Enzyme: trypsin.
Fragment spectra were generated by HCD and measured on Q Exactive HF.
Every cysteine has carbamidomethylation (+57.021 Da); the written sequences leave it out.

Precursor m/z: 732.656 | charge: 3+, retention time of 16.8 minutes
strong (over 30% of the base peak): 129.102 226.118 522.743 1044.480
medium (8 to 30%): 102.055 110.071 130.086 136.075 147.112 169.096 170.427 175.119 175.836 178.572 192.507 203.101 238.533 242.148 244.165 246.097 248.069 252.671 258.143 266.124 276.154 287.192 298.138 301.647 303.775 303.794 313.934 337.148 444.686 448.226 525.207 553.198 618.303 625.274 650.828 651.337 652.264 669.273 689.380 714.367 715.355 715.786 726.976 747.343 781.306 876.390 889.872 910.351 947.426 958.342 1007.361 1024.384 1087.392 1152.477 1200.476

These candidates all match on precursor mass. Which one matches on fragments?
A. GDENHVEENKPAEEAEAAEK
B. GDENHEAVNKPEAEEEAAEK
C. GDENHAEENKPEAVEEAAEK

GDENHVEENKPAEEAEAAEK, option A. Matches (b and y ions) = 16 for A, 5 for B and 4 for C.

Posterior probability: 0.99
Fragment ions:
m/z 102.055: Imm-E
m/z 110.071: Imm-H
m/z 129.102: y1-H2O
m/z 130.086: y1-NH3
m/z 147.112: y1
m/z 169.096: int PA
m/z 258.143: y2-H2O
m/z 276.154: y2
m/z 298.138: int PAE
m/z 522.743: y10^2+
m/z 553.198: b5
m/z 618.303: y6
m/z 625.274: b11^2+
m/z 652.264: b6
m/z 726.976: precursor-NH3^3+
m/z 747.343: y7
m/z 781.306: b7
m/z 876.390: y8
m/z 889.872: b16^2+
m/z 910.351: b8
m/z 947.426: y9
m/z 1007.361: b9-NH3
m/z 1024.384: b9
m/z 1044.480: y10
m/z 1152.477: b10